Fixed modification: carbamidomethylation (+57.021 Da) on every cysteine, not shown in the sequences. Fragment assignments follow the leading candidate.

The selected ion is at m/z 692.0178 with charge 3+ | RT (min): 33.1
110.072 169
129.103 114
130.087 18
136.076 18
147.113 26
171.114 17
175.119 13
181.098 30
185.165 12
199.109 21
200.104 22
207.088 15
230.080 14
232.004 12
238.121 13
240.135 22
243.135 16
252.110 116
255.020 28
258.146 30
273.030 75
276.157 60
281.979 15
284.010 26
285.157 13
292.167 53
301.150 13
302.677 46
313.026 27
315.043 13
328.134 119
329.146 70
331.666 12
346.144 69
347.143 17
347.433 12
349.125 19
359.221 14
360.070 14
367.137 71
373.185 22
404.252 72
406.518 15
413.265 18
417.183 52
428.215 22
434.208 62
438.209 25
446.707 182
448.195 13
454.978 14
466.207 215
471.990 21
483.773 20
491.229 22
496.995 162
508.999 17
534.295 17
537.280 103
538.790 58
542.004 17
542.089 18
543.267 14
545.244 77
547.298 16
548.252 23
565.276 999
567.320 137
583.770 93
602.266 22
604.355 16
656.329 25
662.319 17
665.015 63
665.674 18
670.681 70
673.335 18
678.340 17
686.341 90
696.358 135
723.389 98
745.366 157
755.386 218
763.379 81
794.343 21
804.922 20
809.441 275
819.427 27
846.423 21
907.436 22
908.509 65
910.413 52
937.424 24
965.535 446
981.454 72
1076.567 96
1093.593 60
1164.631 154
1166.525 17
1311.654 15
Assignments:
147.11  y1
276.16  y2
404.25  y3
567.32  y4
696.36  y5
809.44  y6
908.51  y7
965.54  y8
1093.59  y9
547.30  y9++
1164.63  y10
1311.65  y11
656.33  y11++
755.39  y13++
804.92  y14++
252.11  b2
367.14  b3
466.21  b4
565.28  b5
662.32  b6
331.67  b6++
763.38  b7
910.41  b8
981.45  b9
491.23  b9++
1166.53  b11
583.77  b11++
129.10  y1-H2O
130.09  y1-NH3
258.15  y2-H2O
678.34  y5-H2O
1076.57  y9-NH3
538.79  y9-NH3++
723.39  y13-CH4SO++
349.13  b3-H2O
448.20  b4-H2O
548.25  b5-NH3
745.37  b7-H2O
373.19  b7-H2O++
446.71  b8-H2O++
438.21  a4
537.28  a5
670.68  parent-CH4SO+++
686.34  parent-NH3+++
171.11  int. PT-CO
181.10  int. PT-H2O
199.11  int. PT
200.10  int. AQ
230.08  int. ND
243.14  int. IE
285.16  int. QGV
292.17  int. YK
328.13  int. PTM[+15.9949]-H2O
329.15  int. NDV
346.14  int. PTM[+15.9949]
347.14  int. M[+15.9949]AQ
417.18  int. PTM[+15.9949]A
428.22  int. NDVV
534.30  int. IEYK
545.24  int. PTM[+15.9949]AQ
602.27  int. PTM[+15.9949]AQG
110.07  imm H
136.08  imm Y
Peptide call: HNDVVPTM[+15.9949]AQGVIEYKEK
Posterior probability: 99%
Modifications: oxidation on M8
Mass error: +5.5 ppm
Bond coverage: 16 of 17
Protein match: [Pyruvate dehydrogenase (acetyl-transferring)] kinase isozyme 3, mitochondrial (PDK3, Q15120)
Protein positions: 119-136
Precursor neutral mass: 2073.032 Da

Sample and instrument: The sample was sourced from Homo sapiens. Enzyme: trypsin. Dissociation method: HCD.